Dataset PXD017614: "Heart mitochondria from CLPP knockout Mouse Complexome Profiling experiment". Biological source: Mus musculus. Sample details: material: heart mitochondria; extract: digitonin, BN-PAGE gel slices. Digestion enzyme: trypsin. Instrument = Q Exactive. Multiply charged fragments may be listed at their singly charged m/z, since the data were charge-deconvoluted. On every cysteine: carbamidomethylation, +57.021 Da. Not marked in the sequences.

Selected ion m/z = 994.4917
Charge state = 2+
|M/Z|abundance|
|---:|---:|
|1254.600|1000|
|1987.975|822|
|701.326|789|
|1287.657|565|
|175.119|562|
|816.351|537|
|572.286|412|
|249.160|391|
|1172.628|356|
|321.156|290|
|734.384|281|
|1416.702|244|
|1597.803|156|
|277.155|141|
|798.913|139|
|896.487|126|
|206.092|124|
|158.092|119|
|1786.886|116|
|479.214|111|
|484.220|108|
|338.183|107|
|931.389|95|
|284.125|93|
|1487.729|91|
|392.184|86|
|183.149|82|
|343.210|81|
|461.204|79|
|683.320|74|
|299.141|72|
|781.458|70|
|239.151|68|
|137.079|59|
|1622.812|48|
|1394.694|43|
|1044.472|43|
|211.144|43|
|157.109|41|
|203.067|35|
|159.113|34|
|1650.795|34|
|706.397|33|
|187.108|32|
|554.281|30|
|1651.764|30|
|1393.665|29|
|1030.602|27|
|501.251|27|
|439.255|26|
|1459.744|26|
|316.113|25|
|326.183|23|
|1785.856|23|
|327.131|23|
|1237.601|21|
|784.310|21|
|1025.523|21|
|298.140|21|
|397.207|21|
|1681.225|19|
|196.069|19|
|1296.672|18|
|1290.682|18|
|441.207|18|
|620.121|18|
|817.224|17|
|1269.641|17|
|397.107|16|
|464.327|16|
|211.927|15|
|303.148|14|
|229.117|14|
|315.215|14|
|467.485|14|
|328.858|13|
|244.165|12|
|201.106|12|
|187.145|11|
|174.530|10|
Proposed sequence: YLDSVRPLLDDEAYYR, 99%
Modified residues: none
Calculated mass: 1986.9687 Da
Share of listed intensity explained: 85%
Bond coverage: 12 of 15
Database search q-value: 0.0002
From protein: Carnitine O-palmitoyltransferase 1, muscle isoform (Cpt1b, Q924X2)
Position in protein: 188-203
Organism: Mus musculus
Measured neutral mass: 1986.969 Da
Order taken from the database: Y1-L2, V5-R6, P7-L8
Fragment annotation: 157.109 [y1-H2O], 158.092 [y1-NH3], 159.113 [SV-CO internal], 175.119 [y1], 183.149 [PL-CO internal], 187.108 [SV internal], 203.067 [DS internal], 211.144 [PL internal], 229.117 [LD internal], 249.160 [a2], 277.155 [b2], 316.113 [DEA internal], 321.156 [y2-NH3], 338.183 [y2], 343.210 [SVR internal], 392.184 [b3], 439.255 [PLLD internal], 461.204 [b4-H2O], 479.214 [b4], 484.220 [y3-NH3], 501.251 [y3], 554.281 [PLLDD internal], 572.286 [y4], 683.320 [y5-H2O], 701.326 [y5], 734.384 [b6], 798.913 [y13^2], 816.351 [y6], 931.389 [y7], 1044.472 [y8], 1172.628 [b10], 1254.600 [y10], 1269.641 [b11-H2O], 1287.657 [b11], 1393.665 [y11-NH3], 1416.702 [b12], 1459.744 [a13], 1487.729 [b13], 1622.812 [a14], 1650.795 [b14], 1987.975 [p]